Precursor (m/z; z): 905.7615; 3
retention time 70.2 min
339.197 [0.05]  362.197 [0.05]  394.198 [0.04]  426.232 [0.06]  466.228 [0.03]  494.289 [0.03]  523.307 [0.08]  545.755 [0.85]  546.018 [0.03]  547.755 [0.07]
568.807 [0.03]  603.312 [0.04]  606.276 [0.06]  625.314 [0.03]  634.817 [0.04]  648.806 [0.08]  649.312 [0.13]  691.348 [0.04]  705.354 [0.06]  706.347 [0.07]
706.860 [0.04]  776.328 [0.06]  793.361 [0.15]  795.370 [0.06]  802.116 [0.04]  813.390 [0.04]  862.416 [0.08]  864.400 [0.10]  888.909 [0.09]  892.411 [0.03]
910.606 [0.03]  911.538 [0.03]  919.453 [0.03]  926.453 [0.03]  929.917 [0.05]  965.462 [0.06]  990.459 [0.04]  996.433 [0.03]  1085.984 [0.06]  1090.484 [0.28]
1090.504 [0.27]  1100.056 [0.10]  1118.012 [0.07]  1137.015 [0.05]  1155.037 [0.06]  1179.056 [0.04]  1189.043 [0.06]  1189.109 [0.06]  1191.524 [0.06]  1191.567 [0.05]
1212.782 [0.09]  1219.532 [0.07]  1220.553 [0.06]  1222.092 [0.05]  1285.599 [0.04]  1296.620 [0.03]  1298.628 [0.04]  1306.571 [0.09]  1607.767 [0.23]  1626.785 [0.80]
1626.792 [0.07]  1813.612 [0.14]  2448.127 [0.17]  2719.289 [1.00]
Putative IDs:
1. PGLASGQIHGAFC[+57.0215]LSEPEAGSDATSQK (prob. 99%)
Mods: carbamidomethylation on C13
Chemical formula: C114H179N33O42S
Precursor error: +0.8 ppm
Bond coverage: 14 of 26
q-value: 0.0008
Precursor neutral mass: 2714.263 Da
Specificity: one end was not made by the enzyme
Residues the ladder does not order: P1-L3, G6-I8, H9-F12, P17-E18, D22-T24, S25-K27
Marked peaks: {"339.197": "b(4)", "362.197": "y(3)", "426.232": "b(5)", "545.755": "y(11)^2", "568.807": "b(12)^2", "648.806": "b(13)^2", "649.312": "y(6)", "705.354": "b(14)^2", "776.328": "y(8)-17", "793.361": "y(8)", "813.390": "b(16)^2", "864.400": "y(9)", "926.453": "b(18)^2", "990.459": "b(20)^2", "996.433": "y(19)^2", "1090.504": "y(11)", "1118.012": "b(23)-18^2", "1137.015": "y(22)-17^2", "1189.043": "y(23)^2", "1219.532": "y(12)", "1296.620": "b(13)", "1306.571": "y(13)", "1607.767": "b(16)-18", "2448.127": "y(24)"}

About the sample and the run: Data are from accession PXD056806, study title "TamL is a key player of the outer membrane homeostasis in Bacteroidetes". Organism(s): Flavobacterium johnsoniae. Sample details: medium: CYE medium. Enzymatic digestion was performed using trypsin. The measurements were made on timsTOF Pro.